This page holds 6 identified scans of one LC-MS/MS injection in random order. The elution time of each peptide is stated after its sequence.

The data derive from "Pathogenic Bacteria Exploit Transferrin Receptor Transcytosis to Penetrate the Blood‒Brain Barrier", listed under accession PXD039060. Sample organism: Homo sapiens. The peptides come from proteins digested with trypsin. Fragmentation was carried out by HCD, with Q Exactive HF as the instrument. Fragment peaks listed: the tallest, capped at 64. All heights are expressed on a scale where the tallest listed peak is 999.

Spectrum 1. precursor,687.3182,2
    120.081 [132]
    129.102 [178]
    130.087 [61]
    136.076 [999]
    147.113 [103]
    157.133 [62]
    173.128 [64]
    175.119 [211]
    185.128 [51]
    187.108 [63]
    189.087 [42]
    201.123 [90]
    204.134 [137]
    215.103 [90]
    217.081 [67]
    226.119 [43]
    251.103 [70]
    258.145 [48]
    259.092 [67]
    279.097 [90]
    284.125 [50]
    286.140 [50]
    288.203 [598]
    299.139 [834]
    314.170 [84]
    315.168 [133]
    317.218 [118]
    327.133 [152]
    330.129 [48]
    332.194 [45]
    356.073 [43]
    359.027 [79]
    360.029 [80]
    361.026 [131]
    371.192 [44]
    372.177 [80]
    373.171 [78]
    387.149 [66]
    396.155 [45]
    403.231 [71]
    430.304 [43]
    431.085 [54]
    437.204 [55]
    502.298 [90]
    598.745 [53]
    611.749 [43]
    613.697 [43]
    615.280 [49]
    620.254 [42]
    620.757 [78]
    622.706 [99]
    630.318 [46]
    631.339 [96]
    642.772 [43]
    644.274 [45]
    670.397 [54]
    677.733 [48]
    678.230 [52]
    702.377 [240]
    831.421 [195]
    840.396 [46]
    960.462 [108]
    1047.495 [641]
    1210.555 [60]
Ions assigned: 175.12 = y1 +R | 288.20 = y2 +L | 403.23 = y3 +D | 502.30 = y4 +V | 631.34 = y5 +E | 702.38 = y6 +A | 831.42 = y7 +E | 960.46 = y8 +E | 1047.50 = y9 +S | 1210.56 = y10 +Y | 327.13 = b2 +YY | 396.16 = b3-H2O | 299.14 = a2 | 187.11 = internal VD-CO | 189.09 = internal SE-CO | 215.10 = internal VD | 217.08 = internal SE | 251.10 = internal YS | 259.09 = internal EE | 330.13 = internal EEA | 136.08 = immonium Y
Sequence: YYSEEAEVDLR (99%)
Retention time: 29.5 min

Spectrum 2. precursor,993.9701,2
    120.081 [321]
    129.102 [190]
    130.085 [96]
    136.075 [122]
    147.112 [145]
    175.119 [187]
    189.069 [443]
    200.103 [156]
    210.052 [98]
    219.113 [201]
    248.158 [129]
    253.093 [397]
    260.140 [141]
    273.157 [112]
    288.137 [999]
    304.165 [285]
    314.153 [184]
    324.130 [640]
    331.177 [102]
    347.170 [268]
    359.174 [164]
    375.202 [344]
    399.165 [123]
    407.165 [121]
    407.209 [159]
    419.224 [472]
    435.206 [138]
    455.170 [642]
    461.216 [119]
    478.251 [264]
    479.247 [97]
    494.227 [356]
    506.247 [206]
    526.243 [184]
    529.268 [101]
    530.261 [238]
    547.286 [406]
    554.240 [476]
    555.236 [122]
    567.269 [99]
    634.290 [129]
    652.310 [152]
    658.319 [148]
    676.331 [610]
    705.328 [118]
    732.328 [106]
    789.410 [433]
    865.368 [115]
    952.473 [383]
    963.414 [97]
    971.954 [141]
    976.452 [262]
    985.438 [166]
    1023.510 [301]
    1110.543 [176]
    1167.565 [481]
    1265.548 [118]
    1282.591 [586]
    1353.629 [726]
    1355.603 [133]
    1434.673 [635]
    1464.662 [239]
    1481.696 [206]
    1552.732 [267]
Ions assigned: 147.11 = y1 +K | 248.16 = y2 +T | 419.22 = y4 +GN | 547.29 = y5 +Q | 676.33 = y6 +E | 789.41 = y7 +I | 952.47 = y8 +Y | 1023.51 = y9 +A | 1110.54 = y10 +S | 1167.57 = y11 +G | 1282.59 = y12 +D | 1353.63 = y13 +A | 1481.70 = y14 +Q | 1552.73 = y15 +A | 189.07 = b2 +MG | 288.14 = b3 +V | 435.21 = b4 +F | 506.25 = b5 +A | 129.10 = y1-H2O | 130.09 = y1-NH3 | 529.27 = y5-H2O | 530.26 = y5-NH3 | 658.32 = y6-H2O | 1464.66 = y14-NH3 | 260.14 = a3 | 407.21 = a4 | 478.25 = a5 | 200.10 = internal AQ | 219.11 = internal FA | 304.17 = internal GVF | 347.17 = internal FAQ | 375.20 = internal GVFA | 120.08 = immonium F | 136.08 = immonium Y
Sequence: MGVFAQADGSAYIEQGNTK (99%)
Retention time: 39.1 min

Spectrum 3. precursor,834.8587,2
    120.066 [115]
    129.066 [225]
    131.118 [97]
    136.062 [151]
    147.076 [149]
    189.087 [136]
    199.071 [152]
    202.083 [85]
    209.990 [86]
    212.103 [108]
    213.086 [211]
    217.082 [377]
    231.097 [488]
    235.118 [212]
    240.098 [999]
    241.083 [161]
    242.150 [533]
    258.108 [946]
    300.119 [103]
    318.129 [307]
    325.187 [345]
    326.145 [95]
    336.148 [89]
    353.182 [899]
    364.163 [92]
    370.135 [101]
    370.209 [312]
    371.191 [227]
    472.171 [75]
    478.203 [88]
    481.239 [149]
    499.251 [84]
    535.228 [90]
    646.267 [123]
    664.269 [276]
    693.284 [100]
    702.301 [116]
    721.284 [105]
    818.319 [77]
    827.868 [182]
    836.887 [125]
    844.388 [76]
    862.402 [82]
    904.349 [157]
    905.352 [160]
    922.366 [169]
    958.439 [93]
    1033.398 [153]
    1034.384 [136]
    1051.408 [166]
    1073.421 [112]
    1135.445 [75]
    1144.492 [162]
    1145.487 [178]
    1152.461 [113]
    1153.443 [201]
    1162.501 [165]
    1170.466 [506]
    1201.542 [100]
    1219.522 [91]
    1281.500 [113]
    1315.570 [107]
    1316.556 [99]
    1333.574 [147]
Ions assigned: 120.07 = y1 +T | 1073.42 = y10 | 1170.47 = y11 +P | 258.11 = b2 +EQ | 371.19 = b3 +L | 499.25 = b4 +Q | 862.40 = b7 +PHE | 1162.50 = b10 +NGE | 1219.52 = b11 +G | 1333.57 = b12 +N | 231.10 = y2-H2O | 318.13 = y3-H2O | 1152.46 = y11-H2O | 1153.44 = y11-NH3 | 1281.50 = y12-NH3 | 240.10 = b2-H2O | 241.08 = b2-NH3 | 353.18 = b3-H2O | 481.24 = b4-H2O | 844.39 = b7-H2O | 958.44 = b8-H2O | 1144.49 = b10-H2O | 1145.49 = b10-NH3 | 1315.57 = b12-H2O | 1316.56 = b12-NH3 | 702.30 = b13-NH3(2+) | 189.09 = internal SE-CO | 199.07 = internal SE-H2O | 202.08 = internal NS | 217.08 = internal SE | 235.12 = internal PH | 242.15 = internal QL | 364.16 = internal PHE | 370.21 = internal QLQ | 478.20 = internal PHEN | 535.23 = internal PHENG | 664.27 = internal PHENGE
Sequence: EQLQPHENGEGNSET (99%)
Retention time: 12.5 min

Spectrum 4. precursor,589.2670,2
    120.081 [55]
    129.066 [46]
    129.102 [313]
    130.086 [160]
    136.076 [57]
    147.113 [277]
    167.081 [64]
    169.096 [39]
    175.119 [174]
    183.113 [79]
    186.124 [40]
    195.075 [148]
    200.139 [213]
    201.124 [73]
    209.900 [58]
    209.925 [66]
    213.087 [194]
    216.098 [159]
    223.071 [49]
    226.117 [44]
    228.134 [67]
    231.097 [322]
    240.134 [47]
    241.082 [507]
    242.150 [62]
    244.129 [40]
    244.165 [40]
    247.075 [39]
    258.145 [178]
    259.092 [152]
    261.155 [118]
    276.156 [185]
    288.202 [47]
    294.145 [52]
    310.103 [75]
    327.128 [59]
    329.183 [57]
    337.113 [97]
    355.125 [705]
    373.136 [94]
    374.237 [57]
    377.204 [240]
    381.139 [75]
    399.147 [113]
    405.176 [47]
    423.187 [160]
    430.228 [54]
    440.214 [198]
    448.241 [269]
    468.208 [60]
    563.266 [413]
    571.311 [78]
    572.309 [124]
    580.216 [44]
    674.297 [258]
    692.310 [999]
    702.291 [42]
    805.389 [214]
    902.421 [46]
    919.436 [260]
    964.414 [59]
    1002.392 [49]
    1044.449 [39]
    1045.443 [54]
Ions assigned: 147.11 = y1 +K | 276.16 = y2 +E | 377.20 = y3 +T | 448.24 = y4 +A | 563.27 = y5 +D | 692.31 = y6 +E | 805.39 = y7 +I | 919.44 = y8 +N | 259.09 = b2 +EE | 373.14 = b3 +N | 129.10 = y1-H2O | 130.09 = y1-NH3 | 258.15 = y2-H2O | 430.23 = y4-H2O | 674.30 = y6-H2O | 241.08 = b2-H2O | 355.13 = b3-H2O | 468.21 = b4-H2O | 231.10 = a2 | 200.14 = internal NI-CO | 228.13 = internal NI
Sequence: EENIEDATEK (99%)
Retention time: 14.7 min

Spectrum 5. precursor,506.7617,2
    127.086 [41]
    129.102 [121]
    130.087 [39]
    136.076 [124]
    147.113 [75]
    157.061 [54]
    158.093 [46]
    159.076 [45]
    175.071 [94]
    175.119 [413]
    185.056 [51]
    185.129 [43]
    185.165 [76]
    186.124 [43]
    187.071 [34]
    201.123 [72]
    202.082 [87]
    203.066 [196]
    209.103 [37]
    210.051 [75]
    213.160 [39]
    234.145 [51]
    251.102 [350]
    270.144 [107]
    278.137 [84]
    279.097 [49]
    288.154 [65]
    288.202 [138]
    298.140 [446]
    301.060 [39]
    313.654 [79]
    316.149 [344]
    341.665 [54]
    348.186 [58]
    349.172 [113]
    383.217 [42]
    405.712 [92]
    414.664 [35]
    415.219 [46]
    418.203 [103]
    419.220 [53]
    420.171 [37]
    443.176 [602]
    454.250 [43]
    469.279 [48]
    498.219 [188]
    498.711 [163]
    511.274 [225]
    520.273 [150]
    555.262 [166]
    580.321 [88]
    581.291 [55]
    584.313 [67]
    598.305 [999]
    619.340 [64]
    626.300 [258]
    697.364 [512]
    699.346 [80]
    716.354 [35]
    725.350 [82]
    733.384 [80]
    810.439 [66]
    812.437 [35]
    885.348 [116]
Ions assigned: 175.12 = y1 +R | 383.22 = y3 +AH | 454.25 = y4 +A | 511.27 = y5 +G | 598.31 = y6 +S | 697.36 = y7 +V | 203.07 = b2 +DS | 316.15 = b3 +L | 415.22 = b4 +V | 158.09 = y1-NH3 | 185.06 = b2-H2O | 298.14 = b3-H2O | 175.07 = a2 | 288.15 = a3 | 185.17 = internal LV-CO | 201.12 = internal SL | 209.10 = internal AH | 213.16 = internal LV
Sequence: DSLVSGAAHR (99%)
Probably mixed in: DYNVTANSK, charge 2, m/z 506.24; its peaks: 147.11 = y1 | 234.15 = y2 | 279.10 = b2 | 348.19 = y3 | 520.27 = y5 | 619.34 = y6 | 733.38 = y7
Retention time: 13.7 min

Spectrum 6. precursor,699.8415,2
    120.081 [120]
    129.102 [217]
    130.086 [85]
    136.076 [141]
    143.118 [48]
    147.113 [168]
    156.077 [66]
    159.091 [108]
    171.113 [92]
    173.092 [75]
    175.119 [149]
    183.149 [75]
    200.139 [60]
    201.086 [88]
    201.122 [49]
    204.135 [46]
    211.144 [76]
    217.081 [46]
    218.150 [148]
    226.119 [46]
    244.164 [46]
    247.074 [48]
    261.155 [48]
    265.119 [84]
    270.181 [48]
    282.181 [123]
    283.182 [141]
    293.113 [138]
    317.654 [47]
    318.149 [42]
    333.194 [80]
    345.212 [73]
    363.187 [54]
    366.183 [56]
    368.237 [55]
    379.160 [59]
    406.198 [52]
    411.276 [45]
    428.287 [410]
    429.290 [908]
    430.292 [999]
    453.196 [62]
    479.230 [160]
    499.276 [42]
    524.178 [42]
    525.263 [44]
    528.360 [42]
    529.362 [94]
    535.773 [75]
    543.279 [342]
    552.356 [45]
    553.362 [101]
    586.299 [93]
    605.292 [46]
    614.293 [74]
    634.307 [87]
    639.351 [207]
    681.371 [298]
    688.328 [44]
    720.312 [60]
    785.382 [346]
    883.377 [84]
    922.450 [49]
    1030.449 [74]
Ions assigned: 147.11 = y1 +K | 333.19 = y2 +W | 688.33 = y5 +PEE | 785.38 = y6 +P | 922.45 = y7 +H | 293.11 = b2 +YE | 406.20 = b3 +L | 614.29 = b5 +AH | 129.10 = y1-H2O | 130.09 = y1-NH3 | 265.12 = a2 | 586.30 = a5 | 136.08 = immonium Y | 159.09 = immonium W
Sequence: YELAHPPEEWK (99%)
Retention time: 30.2 min